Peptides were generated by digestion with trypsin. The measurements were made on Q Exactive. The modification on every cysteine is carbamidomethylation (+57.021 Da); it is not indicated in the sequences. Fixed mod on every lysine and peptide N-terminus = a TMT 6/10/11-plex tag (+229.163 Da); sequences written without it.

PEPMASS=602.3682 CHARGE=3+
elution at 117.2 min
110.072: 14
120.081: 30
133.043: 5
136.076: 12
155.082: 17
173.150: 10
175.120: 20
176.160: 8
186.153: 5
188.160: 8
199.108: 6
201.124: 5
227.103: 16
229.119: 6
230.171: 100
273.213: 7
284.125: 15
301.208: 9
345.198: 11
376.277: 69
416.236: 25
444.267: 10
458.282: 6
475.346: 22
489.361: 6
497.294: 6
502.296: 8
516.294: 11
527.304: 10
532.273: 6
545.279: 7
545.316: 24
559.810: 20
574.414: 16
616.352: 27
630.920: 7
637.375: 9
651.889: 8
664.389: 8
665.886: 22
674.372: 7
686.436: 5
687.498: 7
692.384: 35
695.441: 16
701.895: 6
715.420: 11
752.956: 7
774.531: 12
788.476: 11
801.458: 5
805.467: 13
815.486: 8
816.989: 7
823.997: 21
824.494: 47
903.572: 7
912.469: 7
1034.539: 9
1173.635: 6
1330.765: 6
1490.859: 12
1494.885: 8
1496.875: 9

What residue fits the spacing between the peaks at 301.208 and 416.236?
Taking the difference yields 115.028, in agreement with aspartate (D), residue mass 115.027.

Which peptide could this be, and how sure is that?
1) ADEKESLVVK - 99%

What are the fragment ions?
cleaved tag: 230.171
a1: 273.213
b1: 301.208
y1: 376.277
b2: 416.236
y2: 475.346
b5^2: 516.294
b3: 545.279
b6^2: 559.810
y3: 574.414
b7^2: 616.352
y7^2: 630.920
b8^2: 665.886
y8-H2O^2: 686.436
y4: 687.498
y8^2: 695.441
b9^2: 715.420
y9^2: 752.956
y5: 774.531
y6: 903.572
b8: 1330.765

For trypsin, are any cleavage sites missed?
1: after K4.

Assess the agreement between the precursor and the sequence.
By calculation the m/z is 602.3711, which means an error of -4.8 ppm.

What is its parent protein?
Plasma membrane ATPase 1 (PMA1, P05030), residues 106 to 115.